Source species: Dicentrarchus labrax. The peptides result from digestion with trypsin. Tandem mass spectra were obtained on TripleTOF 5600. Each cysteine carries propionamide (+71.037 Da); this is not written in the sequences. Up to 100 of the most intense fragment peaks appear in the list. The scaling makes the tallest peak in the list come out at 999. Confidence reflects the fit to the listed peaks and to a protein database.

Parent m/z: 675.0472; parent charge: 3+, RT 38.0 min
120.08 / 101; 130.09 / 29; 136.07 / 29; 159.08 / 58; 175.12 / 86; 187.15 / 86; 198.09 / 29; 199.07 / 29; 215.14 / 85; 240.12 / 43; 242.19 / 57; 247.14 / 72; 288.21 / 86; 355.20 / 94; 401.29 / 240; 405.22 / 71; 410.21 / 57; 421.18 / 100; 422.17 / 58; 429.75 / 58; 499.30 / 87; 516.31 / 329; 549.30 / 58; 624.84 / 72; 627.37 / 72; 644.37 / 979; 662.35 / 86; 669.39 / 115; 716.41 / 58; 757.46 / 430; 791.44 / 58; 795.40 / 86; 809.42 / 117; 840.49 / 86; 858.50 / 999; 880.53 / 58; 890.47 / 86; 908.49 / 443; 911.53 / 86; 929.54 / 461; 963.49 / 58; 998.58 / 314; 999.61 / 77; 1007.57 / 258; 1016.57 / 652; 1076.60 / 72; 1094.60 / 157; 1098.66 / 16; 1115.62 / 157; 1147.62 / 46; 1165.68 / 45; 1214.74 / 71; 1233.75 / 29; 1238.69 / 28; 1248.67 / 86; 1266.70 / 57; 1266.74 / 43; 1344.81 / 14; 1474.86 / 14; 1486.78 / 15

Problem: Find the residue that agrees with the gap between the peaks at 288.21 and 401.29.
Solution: Here the gap is 113.08, a match for leucine or isoleucine (L/I) with its residue mass of 113.08.

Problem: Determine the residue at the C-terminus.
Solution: Residue: arginine (R).

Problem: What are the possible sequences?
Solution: LKQEYFVVSATLQDIIR
Probability: 99%

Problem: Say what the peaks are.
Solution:
- imm F, 120.08
- imm Y, 136.07
- int(SA), 159.08
- y1, 175.12
- int(TL), 215.14
- b2, 242.19
- int(FV), 247.14
- y2, 288.21
- y3, 401.29
- b6(2+), 405.22
- y7(2+), 429.75
- b4, 499.30
- y4, 516.31
- b11-18(2+), 624.84
- y5, 644.37
- b5, 662.35
- y6, 757.46
- b6, 809.42
- y7-18, 840.49
- y7, 858.50
- b7-18, 890.47
- b7, 908.49
- y8-18, 911.53
- y8, 929.54
- y9-18, 998.58
- b8, 1007.57
- y9, 1016.57
- b9-18, 1076.60
- b9, 1094.60
- y10, 1115.62
- b10-18, 1147.62
- b11-18, 1248.67

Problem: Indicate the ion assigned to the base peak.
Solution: Identity of m/z 858.50: y7 - the last 7 residues (TLQDIIR), charge 1+.

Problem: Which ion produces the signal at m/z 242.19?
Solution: That peak, m/z 242.19, is b2: the first 2 residues (LK), charge 1+.